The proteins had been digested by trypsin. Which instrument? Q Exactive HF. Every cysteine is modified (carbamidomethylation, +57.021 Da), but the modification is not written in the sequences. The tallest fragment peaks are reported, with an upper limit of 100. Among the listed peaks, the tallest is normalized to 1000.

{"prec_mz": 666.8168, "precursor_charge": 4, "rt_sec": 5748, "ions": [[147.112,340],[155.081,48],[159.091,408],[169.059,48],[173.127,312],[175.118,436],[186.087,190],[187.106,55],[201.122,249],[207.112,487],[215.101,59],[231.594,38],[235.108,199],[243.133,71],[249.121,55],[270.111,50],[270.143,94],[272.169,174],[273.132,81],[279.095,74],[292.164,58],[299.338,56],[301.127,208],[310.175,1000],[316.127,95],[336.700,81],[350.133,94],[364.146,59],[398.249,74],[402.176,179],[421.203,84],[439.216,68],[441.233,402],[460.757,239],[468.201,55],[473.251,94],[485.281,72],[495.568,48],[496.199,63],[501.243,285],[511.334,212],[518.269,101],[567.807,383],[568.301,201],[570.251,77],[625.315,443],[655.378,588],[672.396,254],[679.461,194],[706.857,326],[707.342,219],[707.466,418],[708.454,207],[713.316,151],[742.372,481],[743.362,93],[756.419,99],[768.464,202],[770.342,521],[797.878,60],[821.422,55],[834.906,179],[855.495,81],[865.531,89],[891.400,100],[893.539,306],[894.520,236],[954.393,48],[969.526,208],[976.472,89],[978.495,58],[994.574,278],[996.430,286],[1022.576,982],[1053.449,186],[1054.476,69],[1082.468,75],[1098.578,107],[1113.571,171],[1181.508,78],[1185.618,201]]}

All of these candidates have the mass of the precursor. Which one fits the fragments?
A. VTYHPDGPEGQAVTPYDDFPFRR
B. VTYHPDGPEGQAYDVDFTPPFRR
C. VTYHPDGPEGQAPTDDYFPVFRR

Option B, VTYHPDGPEGQAYDVDFTPPFRR.

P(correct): 99%
Labelled peaks: {"173.127": "a2", "175.118": "y1", "201.122": "b2", "336.700": "y5++", "350.133": "internal AYD", "364.146": "internal DFT", "402.176": "internal TYH", "460.757": "y7++", "473.251": "a4", "496.199": "internal PDGPE", "501.243": "b4", "518.269": "y8++", "567.807": "y9++", "625.315": "y10++", "655.378": "y5-NH3", "672.396": "y5", "706.857": "y11++", "713.316": "b6", "742.372": "y12++", "756.419": "y6-NH3", "770.342": "b7", "797.878": "y13-NH3++", "834.906": "y14++", "976.472": "y17++", "996.430": "b9", "1053.449": "b10", "1181.508": "b11"}